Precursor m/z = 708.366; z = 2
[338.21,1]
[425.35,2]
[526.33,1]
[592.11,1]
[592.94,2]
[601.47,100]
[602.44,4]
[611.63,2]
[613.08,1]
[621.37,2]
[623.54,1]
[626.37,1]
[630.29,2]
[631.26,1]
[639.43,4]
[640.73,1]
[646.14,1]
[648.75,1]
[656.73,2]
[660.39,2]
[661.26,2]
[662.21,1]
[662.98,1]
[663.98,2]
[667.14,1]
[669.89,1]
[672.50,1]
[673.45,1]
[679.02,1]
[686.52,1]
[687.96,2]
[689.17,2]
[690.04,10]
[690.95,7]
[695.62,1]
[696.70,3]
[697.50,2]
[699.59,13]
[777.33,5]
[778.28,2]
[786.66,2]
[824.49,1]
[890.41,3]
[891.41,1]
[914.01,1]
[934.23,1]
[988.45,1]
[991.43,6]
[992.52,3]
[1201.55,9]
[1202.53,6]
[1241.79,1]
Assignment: LTPITIFM(diox)EYR
Estimated probability: 90%
Modified residues: dioxidation on M8
Molecular formula: C65H102N14O19S
Monoisotopic mass: 1414.7166 Da
Bond coverage: 5 of 10
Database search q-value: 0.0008
From protein: Integrin alpha-V (ITGAV, P06756)
Residues: 582-592
Order not shown by the fragments: L1-T2, P3-I4, M8-R11
Ions assigned:
[338.21,1] (unassigned)
[425.35,2] (b4)
[526.33,1] (unassigned)
[592.11,1] (unassigned)
[592.94,2] (unassigned)
[601.47,100] (y9++)
[602.44,4] (unassigned)
[611.63,2] (unassigned)
[613.08,1] (unassigned)
[621.37,2] (b6-H2O)
[623.54,1] (unassigned)
[626.37,1] (unassigned)
[630.29,2] (y4)
[631.26,1] (y4 isotope)
[639.43,4] (b6)
[640.73,1] (unassigned)
[646.14,1] (unassigned)
[648.75,1] (unassigned)
[656.73,2] (unassigned)
[660.39,2] (unassigned)
[661.26,2] (unassigned)
[662.21,1] (unassigned)
[662.98,1] (unassigned)
[663.98,2] (unassigned)
[667.14,1] (unassigned)
[669.89,1] (unassigned)
[672.50,1] (unassigned)
[673.45,1] (unassigned)
[679.02,1] (unassigned)
[686.52,1] (unassigned)
[687.96,2] (unassigned)
[689.17,2] (unassigned)
[690.04,10] (unassigned)
[690.95,7] (unassigned)
[695.62,1] (unassigned)
[696.70,3] (unassigned)
[697.50,2] (unassigned)
[699.59,13] (parent-H2O++)
[777.33,5] (y5)
[778.28,2] (y5 isotope)
[786.66,2] (unassigned)
[824.49,1] (unassigned)
[890.41,3] (y6)
[891.41,1] (y6 isotope)
[914.01,1] (unassigned)
[934.23,1] (unassigned)
[988.45,1] (unassigned)
[991.43,6] (y7)
[992.52,3] (y7 isotope)
[1201.55,9] (y9)
[1202.53,6] (y9 isotope)
[1241.79,1] (unassigned)

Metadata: The sample: organism: Homo sapiens; material: carotid artery tissue extracellular vesicles. The enzyme used for digestion was trypsin. Instrument: Orbitrap Fusion Lumos (fragmentation by CID). Fragment masses are of low resolution, good to about 0.5 m/z.